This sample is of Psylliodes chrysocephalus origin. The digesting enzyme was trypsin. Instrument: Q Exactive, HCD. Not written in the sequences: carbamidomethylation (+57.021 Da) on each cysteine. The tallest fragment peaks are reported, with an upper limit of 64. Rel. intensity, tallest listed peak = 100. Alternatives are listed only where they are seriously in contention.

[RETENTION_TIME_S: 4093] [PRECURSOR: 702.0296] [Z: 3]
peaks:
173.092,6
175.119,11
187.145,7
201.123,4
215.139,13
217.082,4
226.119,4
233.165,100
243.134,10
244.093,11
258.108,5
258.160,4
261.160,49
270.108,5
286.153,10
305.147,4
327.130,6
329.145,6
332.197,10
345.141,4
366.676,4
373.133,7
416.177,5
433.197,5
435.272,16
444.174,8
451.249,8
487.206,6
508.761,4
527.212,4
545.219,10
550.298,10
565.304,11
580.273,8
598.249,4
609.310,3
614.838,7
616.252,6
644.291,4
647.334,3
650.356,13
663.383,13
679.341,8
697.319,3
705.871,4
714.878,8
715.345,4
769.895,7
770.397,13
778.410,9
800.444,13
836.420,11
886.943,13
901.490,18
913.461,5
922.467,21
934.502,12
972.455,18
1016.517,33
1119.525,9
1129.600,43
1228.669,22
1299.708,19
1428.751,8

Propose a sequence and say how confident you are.
FLATDQEAVIDTHLDFLR (prob. 0.99)

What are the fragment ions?
173.09 int AT, 175.12 y1, 217.08 int TD, 233.17 a2, 244.09 int DQ, 258.11 int QE, 261.16 b2, 327.13 int TDQ-H2O, 329.15 int QEA, 332.20 b3, 345.14 int TDQ, 373.13 int DQE, 416.18 int ATDQ, 435.27 y3, 444.17 int DQEA, 451.25 y7 2+, 508.76 y8 2+, 550.30 y4, 565.30 y9 2+, 614.84 y10 2+, 650.36 y11 2+, 663.38 y5, 705.87 y12-H2O 2+, 714.88 y12 2+, 769.90 y13-H2O 2+, 770.40 y13-NH3 2+, 800.44 y6, 836.42 y14 2+, 886.94 y15 2+, 901.49 y7, 913.46 y16-H2O 2+, 922.47 y16 2+, 1016.52 y8, 1129.60 y9, 1228.67 y10, 1299.71 y11, 1428.75 y12

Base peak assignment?
Ion a2 is the peak at m/z 233.165: the first 2 residues (FL), charge 1+, minus CO.

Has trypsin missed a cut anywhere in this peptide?
It has none.